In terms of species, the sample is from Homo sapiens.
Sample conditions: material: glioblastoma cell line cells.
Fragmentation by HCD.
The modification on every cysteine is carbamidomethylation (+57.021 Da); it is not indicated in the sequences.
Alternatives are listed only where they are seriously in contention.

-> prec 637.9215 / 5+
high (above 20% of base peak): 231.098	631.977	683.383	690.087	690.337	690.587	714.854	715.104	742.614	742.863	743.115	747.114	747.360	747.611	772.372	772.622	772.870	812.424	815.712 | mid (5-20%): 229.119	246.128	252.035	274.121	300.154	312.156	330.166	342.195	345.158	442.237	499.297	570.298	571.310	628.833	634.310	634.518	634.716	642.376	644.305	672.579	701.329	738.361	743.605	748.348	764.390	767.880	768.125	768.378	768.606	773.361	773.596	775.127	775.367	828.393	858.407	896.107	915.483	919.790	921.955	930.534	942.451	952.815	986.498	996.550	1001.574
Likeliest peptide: VTEVALKGEGTEEAECKKDDALELQSHAK 0.90
Mods: only the fixed ones
Formula: C133H221N37O51S
Cleavages seen: 12 of 28
Species: Homo sapiens
Residues whose order the peaks leave open: V1-E3, G8-E13, A14-E15, C16-D20, A21-L22, S26-K29
What each peak is:
int. EVA 300.154
b(3)-18 312.156
b(3) 330.166
y(6)^2 342.195
y(4) 442.237
y(5) 570.298
precursor-18^5 634.310
precursor-17^5 634.518
precursor-17^5 isotope 634.716
y(6) 683.383
b(15)^2 772.372
b(15)^2 isotope 772.870
y(7) 812.424
y(22)^3 815.712
y(23)^3 858.407
y(24)^3 896.107
y(25)^3 919.790
y(16)^2 921.955
y(26)^3 952.815
y(9) 996.550